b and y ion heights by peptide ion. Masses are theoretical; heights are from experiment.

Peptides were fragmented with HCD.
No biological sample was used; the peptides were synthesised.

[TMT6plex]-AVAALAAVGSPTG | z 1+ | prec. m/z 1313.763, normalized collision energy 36
• 542.3500 = 100 "b(4)"
• 726.4711 = 70 "b(6)"
• 655.4340 = 68 "b(5)"
• 471.3128 = 62 "b(3)"
• 400.2757 = 41 "b(2)"
• 797.5082 = 41 "b(7)"
• 301.2073 = 32 "b(1)"
• 274.1397 = 10 "y(3)"
• 896.5767 = 7 "b(8)"
• 953.5981 = 5 "b(9)"
• 177.0870 = 1 "y(2)"
• 361.1718 = 1 "y(4)"
• 1040.6301 = 1 "b(10)"

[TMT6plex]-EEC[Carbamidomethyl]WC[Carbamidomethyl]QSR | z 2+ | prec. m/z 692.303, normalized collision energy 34
• 175.1190 = 100 "y(1)"
• 359.2128 = 72 "b(1)"
• 648.2861 = 68 "b(3)"
• 488.2554 = 57 "b(2)"
• 834.3654 = 41 "b(4)"
• 1025.3928 = 31 "y(7)"
• 896.3502 = 29 "y(6)"
• 994.3960 = 27 "b(5)"
• 262.1510 = 21 "y(2)"
• 550.2402 = 19 "y(4)"
• 736.3195 = 17 "y(5)"
• 1122.4546 = 15 "b(6)"
• 390.2096 = 14 "y(3)"
• 1209.4866 = 13 "b(7)"

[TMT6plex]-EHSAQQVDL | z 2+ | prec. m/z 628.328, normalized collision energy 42
• 391.7034 = 100 "b(5)++"
• 654.3409 = 80 "b(4)"
• 496.2717 = 58 "b(2)"
• 583.3038 = 55 "b(3)"
• 782.3994 = 50 "b(5)"
• 327.6741 = 40 "b(4)++"
• 359.2128 = 35 "b(1)"
• 455.7326 = 24 "b(6)++"
• 247.1288 = 14 "y(2)"
• 910.4580 = 7 "b(6)"
• 132.1019 = 6 "y(1)"
• 562.7803 = 1 "b(8)++"

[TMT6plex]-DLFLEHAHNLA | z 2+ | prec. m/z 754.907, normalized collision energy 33
• 847.4763 = 100 "b(5)"
• 653.8407 = 67 "b(9)++"
• 492.7712 = 62 "b(6)++"
• 582.8116 = 44 "y(10)++"
• 605.3496 = 44 "b(3)"
• 984.5352 = 40 "b(6)"
• 345.1971 = 38 "b(1)"
• 528.2898 = 37 "b(7)++"
• 1055.5723 = 32 "b(7)"
• 718.4337 = 31 "b(4)"
• 596.8193 = 27 "b(8)++"
• 454.2408 = 23 "y(4)"
• 710.3828 = 23 "b(10)++"
• 458.2812 = 20 "b(2)"
• 525.2780 = 5 "y(5)"
• 662.3369 = 5 "y(6)"
• 317.1819 = 3 "y(3)"

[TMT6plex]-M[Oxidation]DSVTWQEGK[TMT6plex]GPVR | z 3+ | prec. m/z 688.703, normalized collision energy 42
• 175.1190 = 100 "y(1)"
• 421.7741 = 57 "y(6)++"
• 643.3644 = 39 "y(9)++"
• 786.9384 = 31 "y(12)++"
• 842.5410 = 25 "y(6)"
• 371.2401 = 18 "y(3)"
• 693.8882 = 18 "y(10)++"
• 1099.6421 = 17 "y(8)"
• 971.5836 = 15 "y(7)"
• 844.4519 = 13 "y(13)++"
• 579.2646 = 11 "b(3)"
• 678.3330 = 11 "b(4)"
• 1285.7214 = 11 "y(9)"
• 550.3247 = 10 "y(8)++"
• 743.4224 = 10 "y(11)++"
• 1386.7692 = 10 "y(10)"
• 486.2954 = 7 "y(7)++"
• 779.3807 = 7 "b(5)"
• 492.2325 = 6 "b(2)"
• 377.2056 = 4 "b(1)"
• 393.2634 = 4 "y(5)++"
• 785.5195 = 3 "y(5)"

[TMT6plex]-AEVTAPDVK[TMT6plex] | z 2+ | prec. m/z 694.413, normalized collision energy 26
• 475.3441 = 100 "y(2)"
• 687.4238 = 56 "y(4)"
• 913.4828 = 54 "b(7)"
• 701.4031 = 46 "b(5)"
• 430.2499 = 37 "b(2)"
• 529.3184 = 33 "b(3)"
• 630.3660 = 26 "b(4)"
• 859.5087 = 26 "y(6)"
• 376.2757 = 21 "y(1)"
• 758.4610 = 19 "y(5)"
• 301.2073 = 17 "b(1)"
• 958.5771 = 13 "y(7)"
• 1087.6196 = 9 "y(8)"
• 1012.5513 = 7 "b(8)"
• 590.3711 = 2 "y(3)"

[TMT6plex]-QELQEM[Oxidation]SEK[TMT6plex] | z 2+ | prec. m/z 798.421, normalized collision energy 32
• 487.2714 = 100 "b(2)"
• 358.2288 = 78 "b(1)"
• 376.2757 = 78 "y(1)"
• 600.3555 = 70 "b(3)"
• 728.4140 = 64 "b(4)"
• 857.4566 = 64 "b(5)"
• 592.3503 = 44 "y(3)"
• 1238.6135 = 34 "y(8)"
• 505.3183 = 31 "y(2)"
• 1109.5710 = 29 "y(7)"
• 739.3857 = 28 "y(4)"
• 868.4283 = 28 "y(5)"
• 996.4869 = 25 "y(6)"
• 1220.5667 = 24 "b(8)"
• 1004.4920 = 13 "b(6)"
• 1091.5240 = 6 "b(7)"

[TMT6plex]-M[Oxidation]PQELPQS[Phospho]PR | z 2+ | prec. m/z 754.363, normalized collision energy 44
• 272.1717 = 100 "y(2)"
• 175.1190 = 65 "y(1)"
• 377.2056 = 21 "b(1)"
• 731.3596 = 8 "b(4)"
• 844.4436 = 2 "b(5)"

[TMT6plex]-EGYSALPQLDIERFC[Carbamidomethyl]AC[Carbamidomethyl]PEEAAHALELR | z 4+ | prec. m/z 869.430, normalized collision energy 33
• 850.4508 = 100 "b(6)"
• 737.3668 = 79 "b(5)"
• 851.4541 = 52 "b(13)++"
• 288.2030 = 44 "y(2)"
• 738.4257 = 39 "y(6)"
• 369.7165 = 35 "y(6)++"
• 601.3668 = 35 "y(5)"
• 1120.5375 = 30 "b(17)++"
• 618.3226 = 25 "y(11)++"
• 809.4628 = 22 "y(7)"
• 880.4999 = 21 "y(8)"
• 875.7565 = 19 "y(22)+++"
• 1313.1311 = 18 "y(22)++"
• 530.3297 = 17 "y(4)"
• 666.3297 = 17 "b(4)"
• 1235.6378 = 17 "y(11)"
• 1009.5425 = 14 "y(9)"
• 1040.5222 = 14 "b(16)++"
• 1075.5621 = 14 "b(8)"
• 175.1190 = 13 "y(1)"
• 405.2350 = 13 "y(7)++"
• 1369.6731 = 13 "y(23)++"
• 1200.5753 = 12 "y(20)++"
• 1144.0333 = 11 "y(19)++"
• 440.7536 = 9 "y(8)++"
• 417.2456 = 8 "y(3)"
• 505.2749 = 8 "y(9)++"
• 1005.0036 = 8 "b(15)++"
• 359.2128 = 7 "b(1)"
• 579.2976 = 7 "b(3)"
• 1086.5199 = 6 "y(18)++"
• 1063.1724 = 5 "b(26)+++"
• 1138.5851 = 5 "y(10)"
• 1233.5852 = 5 "b(19)++"
• 1298.1064 = 5 "b(20)++"
• 1333.6250 = 5 "b(21)++"
• 1369.1436 = 5 "b(22)++"
• 724.6823 = 4 "y(18)+++"
• 924.9883 = 4 "b(14)++"
• 1020.4953 = 4 "y(26)+++"
• 1303.6731 = 4 "b(10)"
• 698.3379 = 3 "y(12)++"
• 982.4635 = 3 "b(24)+++"
• 1029.9778 = 3 "y(17)++"
• 1264.6046 = 3 "y(21)++"
• 416.2343 = 2 "b(2)"
• 643.9734 = 2 "y(16)+++"
• 958.7845 = 2 "b(23)+++"
• 965.4565 = 2 "y(16)++"
• 1020.1582 = 2 "b(25)+++"
• 800.7194 = 1 "y(20)+++"

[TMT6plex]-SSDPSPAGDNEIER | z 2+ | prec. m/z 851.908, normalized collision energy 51
• 519.2612 = 100 "b(3)"
• 175.1190 = 80 "y(1)"
• 317.2022 = 32 "b(1)"
• 660.3311 = 23 "y(5)"
• 404.2343 = 22 "b(2)"
• 417.2456 = 17 "y(3)"
• 703.3460 = 17 "b(5)"
• 304.1616 = 12 "y(2)"
• 616.3140 = 6 "b(4)"
• 1184.5542 = 4 "y(11)"
• 546.2882 = 3 "y(4)"
• 1000.4694 = 3 "y(9)"
• 832.3795 = 2 "y(7)"
• 903.4166 = 2 "y(8)"
• 1043.4843 = 2 "b(9)"
• 775.3581 = 1 "y(6)"

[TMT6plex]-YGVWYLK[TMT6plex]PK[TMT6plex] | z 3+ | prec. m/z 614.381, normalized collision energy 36
• 473.3285 = 100 "y(2)"
• 684.9077 = 62 "b(7)++"
• 549.3234 = 26 "b(3)"
• 646.9102 = 25 "y(6)++"
• 724.9551 = 23 "y(8)++"
• 735.4027 = 21 "b(4)"
• 898.4661 = 19 "b(5)"
• 393.2336 = 18 "b(1)"
• 472.3389 = 17 "y(4)++"
• 553.8705 = 13 "y(5)++"
• 1011.5501 = 13 "b(6)"
• 376.2757 = 12 "y(1)"
• 450.2550 = 12 "b(2)"
• 830.5864 = 11 "y(3)"
• 415.7968 = 10 "y(3)++"
• 943.6705 = 9 "y(4)"
• 1106.7338 = 7 "y(5)"
• 1292.8131 = 7 "y(6)"
• 696.4444 = 5 "y(7)++"
• 1368.8080 = 2 "b(7)"
• 237.1679 = 1 "y(2)++"

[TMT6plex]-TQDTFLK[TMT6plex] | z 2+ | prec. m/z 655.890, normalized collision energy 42
• 376.2757 = 100 "y(1)"
• 574.3034 = 95 "b(3)"
• 331.2179 = 53 "b(1)"
• 489.3598 = 45 "y(2)"
• 675.3511 = 34 "b(4)"
• 737.4759 = 27 "y(4)"
• 822.4195 = 25 "b(5)"
• 459.2765 = 23 "b(2)"
• 636.4282 = 20 "y(3)"
• 935.5035 = 9 "b(6)"
• 852.5028 = 8 "y(5)"
• 980.5614 = 4 "y(6)"

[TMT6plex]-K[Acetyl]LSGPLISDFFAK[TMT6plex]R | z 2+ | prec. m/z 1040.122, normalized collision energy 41
• 400.2757 = 100 "b(1)"
• 897.5508 = 43 "y(5)"
• 513.3598 = 31 "b(2)"
• 175.1190 = 23 "y(1)"
• 600.3918 = 18 "b(3)"
• 657.4133 = 17 "b(4)"
• 867.5501 = 9 "b(6)"
• 740.4297 = 5 "y(11)++"
• 1099.6097 = 5 "y(7)"
• 1182.6931 = 5 "b(9)"
• 603.4139 = 4 "y(3)"
• 750.4824 = 4 "y(4)"
• 980.6342 = 4 "b(7)"
• 1012.5778 = 4 "y(6)"
• 1566.8842 = 4 "y(12)"
• 532.3768 = 3 "y(2)"
• 754.4661 = 3 "b(5)"
• 1422.8307 = 3 "y(10)"
• 1212.6938 = 2 "y(8)"
• 1679.9683 = 2 "y(13)"